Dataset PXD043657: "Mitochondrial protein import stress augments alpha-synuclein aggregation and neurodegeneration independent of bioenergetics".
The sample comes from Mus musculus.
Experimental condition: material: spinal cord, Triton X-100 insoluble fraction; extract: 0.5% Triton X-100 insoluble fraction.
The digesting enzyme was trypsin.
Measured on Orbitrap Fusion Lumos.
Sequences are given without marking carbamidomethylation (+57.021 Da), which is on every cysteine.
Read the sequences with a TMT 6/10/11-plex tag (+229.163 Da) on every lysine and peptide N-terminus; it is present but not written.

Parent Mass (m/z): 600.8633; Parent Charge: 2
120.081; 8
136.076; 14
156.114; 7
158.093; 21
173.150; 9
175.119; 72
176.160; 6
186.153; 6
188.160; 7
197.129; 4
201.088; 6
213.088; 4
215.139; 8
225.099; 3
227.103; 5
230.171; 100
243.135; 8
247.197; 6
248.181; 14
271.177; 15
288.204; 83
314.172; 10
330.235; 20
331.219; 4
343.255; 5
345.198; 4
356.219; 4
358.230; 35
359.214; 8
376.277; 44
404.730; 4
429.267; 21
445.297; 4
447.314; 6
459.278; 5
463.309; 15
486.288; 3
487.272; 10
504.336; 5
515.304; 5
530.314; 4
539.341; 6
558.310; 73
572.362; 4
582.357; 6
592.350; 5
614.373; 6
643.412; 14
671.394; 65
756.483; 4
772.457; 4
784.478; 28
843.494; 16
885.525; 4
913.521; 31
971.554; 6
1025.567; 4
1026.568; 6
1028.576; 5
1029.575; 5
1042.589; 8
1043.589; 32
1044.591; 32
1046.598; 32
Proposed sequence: QAEIIELR [near certain, 99%]
Calculated mass: 1199.7077 Da | Explained intensity: 64% | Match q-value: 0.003 | Observed mass: 1199.712 Da | Order not fixed by the main ion series: none
What each peak is: 175.119 -> y1 +R | 288.204 -> y2 +L | 643.412 -> y5 +IIE | 772.457 -> y6 +E | 843.494 -> y7 +A | 358.230 -> b1 +Q | 429.267 -> b2 +A | 558.310 -> b3 +E | 671.394 -> b4 +I | 784.478 -> b5 +I | 913.521 -> b6 +E | 158.093 -> y1-NH3 | 271.177 -> y2-NH3 | 330.235 -> a1 | 530.314 -> a3 | 756.483 -> a5 | 885.525 -> a6 | 592.350 -> parent-NH3 2+ | 201.088 -> AE internal | 215.139 -> EI-CO internal | 243.135 -> EI internal | 314.172 -> AEI internal | 356.219 -> EII internal | 230.171 -> intact tag